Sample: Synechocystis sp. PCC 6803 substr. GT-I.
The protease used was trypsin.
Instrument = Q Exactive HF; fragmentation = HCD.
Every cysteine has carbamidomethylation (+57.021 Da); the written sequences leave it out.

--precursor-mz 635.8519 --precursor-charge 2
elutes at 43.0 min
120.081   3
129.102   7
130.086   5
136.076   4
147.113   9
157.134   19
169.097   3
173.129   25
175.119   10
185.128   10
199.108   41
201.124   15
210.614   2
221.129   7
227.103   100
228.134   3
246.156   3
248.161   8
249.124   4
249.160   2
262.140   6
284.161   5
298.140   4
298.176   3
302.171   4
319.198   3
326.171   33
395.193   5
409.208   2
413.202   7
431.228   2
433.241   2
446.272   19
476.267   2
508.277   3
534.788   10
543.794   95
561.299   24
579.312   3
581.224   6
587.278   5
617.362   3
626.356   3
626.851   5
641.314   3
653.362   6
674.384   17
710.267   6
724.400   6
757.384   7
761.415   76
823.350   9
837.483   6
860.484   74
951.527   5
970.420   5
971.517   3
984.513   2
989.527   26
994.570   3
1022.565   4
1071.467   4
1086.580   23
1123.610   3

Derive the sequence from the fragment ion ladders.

At charge 2+, a precursor m/z of 635.8519 gives a neutral mass of 1269.689 Da.

Start at 19.018 (water plus a proton) and follow the y series from the C-terminus:
y1 175.119: +156.101 = R
y2 246.156: +71.037 = A
y4 446.272: +200.116 = a gap, perhaps L/I + S, or T + V
y5 561.299: +115.027 = D
y6 674.384: +113.085 = L/I
y7 761.415: +87.031 = S
y8 860.484: +99.069 = V
y9 989.527: +129.043 = E
y10 1086.580: +97.053 = P
Step from the last y ion to MH+: 184.12 = a gap, perhaps A + L/I

Putting the steps together: <184.12>PEVSLD<200.116>AR. This is not a full sequence. L = Leu or Ile.

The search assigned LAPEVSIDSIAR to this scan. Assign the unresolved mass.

184.12: LA, 184.121 by calculation
200.116: SI, 200.116 by calculation
Whole peptide: calculated 1269.693 Da, measured 1269.689.

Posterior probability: 0.99
Peaks accounted for: int PE 227.103 | y10++ 543.794 | y7 761.415 | y8 860.484 | int PE-CO 199.108 | int PEV 326.171 | y9 989.527 | int SI-CO 173.129 | y5 561.299 | y10 1086.580 | y4 446.272 | a2 157.134 | y6 674.384 | int SI 201.124 | b2 185.128 | y1 175.119 | y10-H2O++ 534.788 | int PEVS 413.202 | parent-H2O++ 626.851 | int APE 298.140 | y11++ 579.312 | y2 246.156 | int PEVSID 641.314 | y9-H2O 971.517 | int AP 169.097